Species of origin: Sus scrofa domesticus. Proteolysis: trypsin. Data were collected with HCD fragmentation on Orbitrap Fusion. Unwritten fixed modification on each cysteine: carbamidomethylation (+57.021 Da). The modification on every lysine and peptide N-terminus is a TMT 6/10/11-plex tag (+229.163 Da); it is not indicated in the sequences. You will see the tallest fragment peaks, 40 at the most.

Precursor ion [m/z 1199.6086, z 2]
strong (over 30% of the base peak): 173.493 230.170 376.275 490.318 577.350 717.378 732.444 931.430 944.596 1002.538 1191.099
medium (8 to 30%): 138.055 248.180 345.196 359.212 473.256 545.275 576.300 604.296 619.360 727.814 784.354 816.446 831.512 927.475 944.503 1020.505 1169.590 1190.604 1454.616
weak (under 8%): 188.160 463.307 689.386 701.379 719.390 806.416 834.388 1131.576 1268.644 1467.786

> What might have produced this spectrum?
* DQMLVQWHEPVNDGGSK (prob. 99%)

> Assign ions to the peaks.
y1+ at 376.275, y2+ at 463.307, y4+ at 577.350, y6+ at 806.416, y8+ at 1002.538, y9+ at 1131.576, y10+ at 1268.644, b1+ at 345.196, b2+ at 473.256, b3+ at 604.296, b4+ at 717.378, b5+ at 816.446, b6+ at 944.503, b6-NH3+ at 927.475, b14-NH3++ at 931.430, a3+ at 576.300, a4+ at 689.386, prec-H2O++ at 1190.604, prec-NH3++ at 1191.099, cleaved tag at 230.170
Probable co-eluting peptide: EADRDDSGTYDLVLENK [z=2] - y2+ at 490.318, b3+ at 545.275, y3+ at 619.360, b4+ at 701.379, y4+ at 732.444, y5+ at 831.512, y6+ at 944.596, b11+ at 1454.616, y11+ at 1467.786